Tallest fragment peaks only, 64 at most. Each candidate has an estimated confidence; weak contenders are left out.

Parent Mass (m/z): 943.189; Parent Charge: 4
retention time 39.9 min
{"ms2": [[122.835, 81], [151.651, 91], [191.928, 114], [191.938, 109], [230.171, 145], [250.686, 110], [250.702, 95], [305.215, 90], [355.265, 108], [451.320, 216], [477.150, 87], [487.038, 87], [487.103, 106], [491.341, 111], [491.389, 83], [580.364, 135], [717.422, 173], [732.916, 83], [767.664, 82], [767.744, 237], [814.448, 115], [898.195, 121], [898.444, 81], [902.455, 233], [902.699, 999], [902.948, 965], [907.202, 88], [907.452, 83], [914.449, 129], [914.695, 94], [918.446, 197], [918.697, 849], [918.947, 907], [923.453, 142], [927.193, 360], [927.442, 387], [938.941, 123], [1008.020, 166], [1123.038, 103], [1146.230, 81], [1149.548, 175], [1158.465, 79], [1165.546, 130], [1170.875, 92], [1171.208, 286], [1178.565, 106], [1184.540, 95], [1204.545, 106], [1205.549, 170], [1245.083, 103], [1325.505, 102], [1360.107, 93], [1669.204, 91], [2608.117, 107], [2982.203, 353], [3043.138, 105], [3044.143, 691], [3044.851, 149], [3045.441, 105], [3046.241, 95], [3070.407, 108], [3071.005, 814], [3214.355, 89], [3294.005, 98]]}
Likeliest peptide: (+304.21)-K(+304.21)M(+15.99)S(+79.97)DDDEDDEEEYGK(+304.21)EEHEK(+304.21)
Probability correct: 90%
Modifications: a TMTpro tag on the N-terminus, a TMTpro tag on K1, oxidation on M2, phosphorylation on S3, a TMTpro tag on K15 and a TMTpro tag on K20
Molecular formula: C130[13C]28H246N29[15N]8O63PS
Intensity explained: 32%
Observed mass: 3768.727 Da
Fragment matches: {"prec-H3PO4⁴⁺ M+1": 918.947, "prec-H3PO4⁴⁺": 918.697, "prec-CH4SO⁴⁺ M+1": 927.442, "prec-CH4SO⁴⁺": 927.193, "y1": 451.320, "b4-NH3": 1149.548, "y3": 717.422, "y11²⁺": 1008.020, "y2": 580.364, "prec-NH3⁴⁺": 938.941, "y8²⁺": 814.448, "y14-H2O²⁺": 1178.565, "y15²⁺": 1245.083, "y13²⁺": 1123.038, "y17²⁺": 1360.107, "intact tag": 305.215, "y7²⁺": 732.916}

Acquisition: The sample comes from Mus musculus. Conditions of this sample: material: whole brain; time: postnatal day 21; extract: phosphopeptide immunoaffinity enrichment. The peptides come from proteins digested with trypsin. Spectra from Orbitrap Fusion, fragmentation method HCD.